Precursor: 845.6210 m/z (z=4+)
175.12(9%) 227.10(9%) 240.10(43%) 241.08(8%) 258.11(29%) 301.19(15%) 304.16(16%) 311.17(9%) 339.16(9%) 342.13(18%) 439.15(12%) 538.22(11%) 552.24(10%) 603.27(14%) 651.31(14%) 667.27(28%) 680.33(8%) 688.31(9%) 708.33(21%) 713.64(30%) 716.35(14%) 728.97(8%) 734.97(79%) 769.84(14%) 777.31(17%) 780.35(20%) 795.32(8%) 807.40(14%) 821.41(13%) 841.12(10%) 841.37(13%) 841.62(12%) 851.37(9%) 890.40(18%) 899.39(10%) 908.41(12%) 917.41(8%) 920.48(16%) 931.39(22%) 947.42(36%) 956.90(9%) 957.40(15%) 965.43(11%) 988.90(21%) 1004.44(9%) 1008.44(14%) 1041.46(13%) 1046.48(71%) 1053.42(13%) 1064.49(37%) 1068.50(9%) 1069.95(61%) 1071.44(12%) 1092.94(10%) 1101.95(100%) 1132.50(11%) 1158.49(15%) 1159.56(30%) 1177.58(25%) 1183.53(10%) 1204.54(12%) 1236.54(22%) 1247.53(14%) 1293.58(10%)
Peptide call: EQVGDEHIGVIPEDC[+57.0215]YYKDQSHLSM[+15.9949]EER (confidence 0.99)
Elemental formula: C142H215N39O53S2
Calculated mass: 3378.4769 Da
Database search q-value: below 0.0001
Precursor neutral mass: 3378.455 Da
Order not fixed by the main ion series: E1-Q2, G4-H7, S24-E26
Peaks accounted for:
175.12 → y1
304.16 → y2
667.27 → y5
780.35 → y6
917.41 → y7
1004.44 → y8
1132.50 → y9
1247.53 → y10
688.31 → y11(2+)
769.84 → y12(2+)
851.37 → y13(2+)
931.39 → y14(2+)
988.90 → y15(2+)
1053.42 → y16(2+)
1101.95 → y17(2+)
734.97 → y17(3+)
1158.49 → y18(2+)
1236.54 → y20(2+)
1008.44 → y25(3+)
1041.46 → y26(3+)
258.11 → b2
795.32 → b7
908.41 → b8
965.43 → b9
1064.49 → b10
1177.58 → b11
603.27 → y5-64
716.35 → y6-64
899.39 → y7-18
1068.50 → y9-64
1183.53 → y10-64
956.90 → y15-64(2+)
1069.95 → y17-64(2+)
1092.94 → y17-18(2+)
1204.54 → y20-64(2+)
240.10 → b2-18
241.08 → b2-17
339.16 → b3-18
777.31 → b7-18
890.40 → b8-18
947.42 → b9-18
1046.48 → b10-18
1159.56 → b11-18
841.12 → p-18(4+)
841.37 → p-17(4+)
227.10 → internal PE
342.13 → internal PED
439.15 → internal GDEH
841.62 → p-17(4+) isotope
957.40 → y15-64(2+) isotope

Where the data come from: The peptides result from digestion with trypsin. Instrument: Orbitrap Fusion Lumos (fragmentation by HCD).